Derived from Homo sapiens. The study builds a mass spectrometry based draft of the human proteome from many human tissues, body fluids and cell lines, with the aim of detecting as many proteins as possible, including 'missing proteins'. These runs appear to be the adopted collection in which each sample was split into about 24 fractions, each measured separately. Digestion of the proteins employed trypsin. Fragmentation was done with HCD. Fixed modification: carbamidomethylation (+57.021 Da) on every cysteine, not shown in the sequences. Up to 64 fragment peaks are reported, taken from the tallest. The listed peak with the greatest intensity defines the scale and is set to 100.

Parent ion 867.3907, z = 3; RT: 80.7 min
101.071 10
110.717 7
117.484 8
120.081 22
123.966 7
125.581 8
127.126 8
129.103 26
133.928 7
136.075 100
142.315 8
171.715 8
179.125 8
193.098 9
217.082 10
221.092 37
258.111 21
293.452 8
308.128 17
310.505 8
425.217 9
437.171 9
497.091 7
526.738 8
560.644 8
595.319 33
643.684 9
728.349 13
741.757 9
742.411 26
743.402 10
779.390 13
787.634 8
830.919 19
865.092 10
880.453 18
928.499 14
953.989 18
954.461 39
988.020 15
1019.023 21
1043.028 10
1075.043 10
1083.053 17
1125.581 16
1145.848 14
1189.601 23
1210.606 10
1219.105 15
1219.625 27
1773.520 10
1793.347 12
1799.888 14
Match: YGSEQEFVDDLKNM(+15.99)WFGLYSR (prob. 0.90)
Modified residues: oxidation on M14 | Elemental formula: C118H166N28O37S | Theoretical neutral mass: 2599.1689 Da | Precursor error: -7.2 ppm | Cleavages seen: 5 of 20 | Source protein: Uridylate-specific endoribonuclease (ENDOU, P21128) | Organism: Homo sapiens | Observed mass: 2599.150 Da | Stretches of unproven order: Y1-G2, Q5-F16, G17-L18, Y19-R21
Ion assignments: 101.07 immonium Q; 120.08 immonium F; 136.08 immonium Y; 193.10 a(2); 221.09 b(2); 308.13 b(3); 425.22 y(3); 437.17 b(4); 595.32 y(5)